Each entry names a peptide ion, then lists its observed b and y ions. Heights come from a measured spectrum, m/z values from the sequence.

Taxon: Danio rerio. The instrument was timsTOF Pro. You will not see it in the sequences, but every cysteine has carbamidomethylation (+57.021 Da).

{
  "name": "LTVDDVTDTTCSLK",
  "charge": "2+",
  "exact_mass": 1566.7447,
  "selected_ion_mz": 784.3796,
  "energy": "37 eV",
  "peakList": {"215.139": [0.808, "b2"], "347.229": [0.346, "y3"], "429.234": [0.461, "b4"], "507.260": [0.596, "y4"], "544.261": [1.000, "b5"], "608.307": [0.404, "y5"], "643.330": [0.385, "b6"], "709.355": [0.365, "y6"], "824.382": [0.500, "y7"], "925.430": [0.192, "y8"], "1024.498": [0.500, "y9"], "1061.500": [0.442, "b10"], "1139.525": [0.346, "y10"], "1254.552": [0.212, "y11"]}
}

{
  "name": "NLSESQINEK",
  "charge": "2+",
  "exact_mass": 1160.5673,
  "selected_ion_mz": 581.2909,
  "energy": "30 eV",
  "peakList": {"276.155": [0.209, "y2"], "315.166": [1.000, "b3"], "390.198": [0.233, "y3"], "503.282": [0.209, "y4"], "659.299": [0.233, "b6"], "718.373": [0.256, "y6"], "847.416": [0.209, "y7"], "886.427": [0.209, "b8"], "934.448": [0.977, "y8"]}
}

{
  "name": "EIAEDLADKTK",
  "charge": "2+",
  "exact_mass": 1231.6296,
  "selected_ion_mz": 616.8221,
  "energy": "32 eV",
  "peakList": {"248.160": [0.603, "y2"], "314.171": [0.843, "b3"], "376.255": [0.133, "y3"], "443.214": [1.000, "b4"], "491.282": [0.108, "y4"], "558.241": [0.349, "b5"], "562.320": [0.578, "y5"], "671.325": [0.590, "b6"], "675.404": [0.542, "y6"], "742.362": [0.217, "b7"], "790.430": [0.446, "y7"], "919.473": [0.506, "y8"], "985.484": [0.145, "b9"], "990.510": [0.879, "y9"], "1086.531": [0.108, "b10"]}
}

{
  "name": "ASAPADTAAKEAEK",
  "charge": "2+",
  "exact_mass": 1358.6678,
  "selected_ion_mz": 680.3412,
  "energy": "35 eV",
  "peakList": {"276.155": [0.383, "y2"], "327.166": [0.533, "b4"], "347.193": [0.817, "y3"], "398.203": [0.350, "b5"], "476.235": [0.375, "y4"], "513.230": [0.608, "b6"], "604.330": [0.433, "y5"], "614.278": [0.200, "b7"], "675.367": [0.650, "y6"], "685.315": [0.267, "b8"], "746.404": [0.692, "y7"], "756.352": [0.500, "b9"], "847.452": [1.000, "y8"], "884.447": [0.242, "b10"], "962.479": [0.233, "y9"], "1013.490": [0.283, "b11"], "1033.516": [0.383, "y10"], "1130.569": [0.408, "y11"], "1201.606": [0.175, "y12"], "1213.570": [0.192, "b13"]}
}

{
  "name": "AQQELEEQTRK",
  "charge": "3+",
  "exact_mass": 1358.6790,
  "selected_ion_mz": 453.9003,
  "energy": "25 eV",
  "peakList": {"303.214": [0.276, "y2"], "328.162": [0.336, "b3"], "331.185": [0.261, "y5^2+"], "395.706": [0.522, "y6^2+"], "404.262": [0.537, "y3"], "452.248": [1.000, "y7^2+"], "457.204": [0.306, "b4"], "516.770": [0.381, "y8^2+"], "532.320": [0.418, "y4"], "580.799": [0.694, "y9^2+"], "644.828": [0.410, "y10^2+"], "661.363": [0.918, "y5"], "790.405": [0.336, "y6"], "903.489": [0.291, "y7"], "1032.532": [0.067, "y8"]}
}

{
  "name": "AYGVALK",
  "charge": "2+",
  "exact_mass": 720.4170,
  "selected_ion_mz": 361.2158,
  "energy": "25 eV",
  "peakList": {"235.108": [0.177, "b2"], "260.197": [0.772, "y2"], "292.129": [0.184, "b3"], "331.234": [0.696, "y3"], "391.198": [0.240, "b4"], "430.302": [0.316, "y4"], "462.235": [0.228, "b5"], "487.324": [1.000, "y5"], "650.387": [0.449, "y6"]}
}

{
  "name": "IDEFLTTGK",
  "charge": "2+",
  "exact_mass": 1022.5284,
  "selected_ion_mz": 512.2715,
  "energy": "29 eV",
  "peakList": {"305.182": [0.092, "y3"], "358.161": [0.395, "b3"], "406.230": [1.000, "y4"], "519.314": [0.220, "y5"], "666.382": [0.395, "y6"], "795.425": [0.358, "y7"], "877.430": [0.101, "b8"], "910.452": [0.431, "y8"]}
}

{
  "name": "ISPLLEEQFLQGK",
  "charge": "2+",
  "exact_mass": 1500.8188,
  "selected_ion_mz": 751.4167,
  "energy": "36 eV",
  "peakList": {"204.134": [0.086, "y2"], "298.176": [0.406, "b3"], "332.193": [0.867, "y3"], "411.260": [0.334, "b4"], "445.277": [0.417, "y4"], "524.344": [0.331, "b5"], "592.345": [0.183, "y5"], "653.387": [0.309, "b6"], "720.404": [0.119, "y6"], "782.429": [0.151, "b7"], "849.446": [0.036, "y7"], "910.488": [0.187, "b8"], "978.489": [0.155, "y8"], "1057.556": [0.032, "b9"], "1091.573": [1.000, "y9"], "1170.641": [0.122, "b10"], "1204.657": [0.112, "y10"], "1298.699": [0.065, "b11"], "1301.710": [0.032, "y11"], "1388.742": [0.104, "y12"]}
}

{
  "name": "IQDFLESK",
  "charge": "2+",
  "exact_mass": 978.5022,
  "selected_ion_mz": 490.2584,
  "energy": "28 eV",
  "peakList": {"234.145": [0.336, "y2"], "242.150": [0.366, "b2"], "357.177": [0.328, "b3"], "363.187": [0.603, "y3"], "476.271": [0.397, "y4"], "504.245": [0.191, "b4"], "617.329": [0.206, "b5"], "623.340": [0.573, "y5"], "738.367": [1.000, "y6"], "866.425": [0.382, "y7"]}
}

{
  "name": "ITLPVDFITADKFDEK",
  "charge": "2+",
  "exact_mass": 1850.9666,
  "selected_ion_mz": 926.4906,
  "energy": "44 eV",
  "peakList": {"215.139": [0.237, "b2"], "276.155": [0.581, "y2"], "328.223": [0.269, "b3"], "391.182": [0.495, "y3"], "425.276": [0.204, "b4"], "524.344": [0.204, "b5"], "538.251": [0.365, "y4"], "639.371": [0.344, "b6"], "666.346": [0.581, "y5"], "781.373": [0.581, "y6"], "786.440": [0.108, "b7"], "852.410": [0.194, "y7"], "899.524": [0.204, "b8"], "953.457": [1.000, "y8"], "1066.542": [0.548, "y9"], "1213.610": [0.118, "y10"], "1328.637": [0.204, "y11"], "1427.705": [0.118, "y12"], "1524.758": [0.247, "y13"]}
}

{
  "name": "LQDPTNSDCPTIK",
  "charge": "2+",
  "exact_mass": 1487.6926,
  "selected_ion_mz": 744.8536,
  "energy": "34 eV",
  "peakList": {"242.150": [0.402, "b2"], "260.197": [0.076, "y2"], "357.177": [1.000, "b3"], "361.245": [0.553, "y3"], "458.297": [0.136, "y4"], "618.328": [0.151, "y5"], "669.320": [0.477, "b6"], "733.355": [0.318, "y6"], "820.387": [0.205, "y7"], "871.379": [0.068, "b8"], "934.430": [0.182, "y8"], "1132.530": [0.174, "y10"], "1229.510": [0.280, "b11"], "1247.557": [0.318, "y11"]}
}

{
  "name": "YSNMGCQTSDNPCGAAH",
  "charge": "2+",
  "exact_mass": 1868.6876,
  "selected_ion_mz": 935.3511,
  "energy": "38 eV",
  "peakList": {"227.114": [0.161, "y2"], "355.172": [0.306, "y4"], "365.146": [0.677, "b3"], "496.186": [0.452, "b4"], "553.208": [0.403, "b5"], "612.256": [1.000, "y6"], "726.299": [0.323, "y7"], "841.326": [0.161, "y8"], "928.358": [0.629, "y9"], "942.344": [0.210, "b8"], "1029.376": [0.161, "b9"], "1029.405": [0.145, "y10"], "1515.530": [0.484, "b13"]}
}

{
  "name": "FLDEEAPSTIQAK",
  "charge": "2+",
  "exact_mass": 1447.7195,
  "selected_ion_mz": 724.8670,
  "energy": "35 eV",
  "peakList": {"218.150": [0.568, "y2"], "261.160": [0.494, "b2"], "346.208": [1.000, "y3"], "376.187": [0.938, "b3"], "459.293": [0.531, "y4"], "505.229": [0.580, "b4"], "560.340": [0.420, "y5"], "634.272": [0.691, "b5"], "647.372": [0.457, "y6"], "705.309": [0.790, "b6"], "744.425": [0.593, "y7"], "815.462": [0.395, "y8"], "944.505": [0.333, "y9"], "1073.547": [0.123, "y10"], "1188.574": [0.852, "y11"]}
}

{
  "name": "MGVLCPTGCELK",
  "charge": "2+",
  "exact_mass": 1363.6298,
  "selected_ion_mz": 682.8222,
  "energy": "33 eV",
  "peakList": {"288.138": [0.287, "b3"], "389.239": [0.125, "y3"], "401.222": [0.113, "b4"], "549.270": [0.128, "y4"], "561.252": [0.142, "b5"], "606.292": [0.104, "y5"], "658.305": [0.029, "b6"], "707.339": [0.125, "y6"], "759.353": [0.026, "b7"], "804.392": [1.000, "y7"], "964.423": [0.162, "y8"], "1077.507": [0.258, "y9"], "1105.448": [0.029, "b10"], "1176.575": [0.026, "y10"], "1233.597": [0.029, "y11"]}
}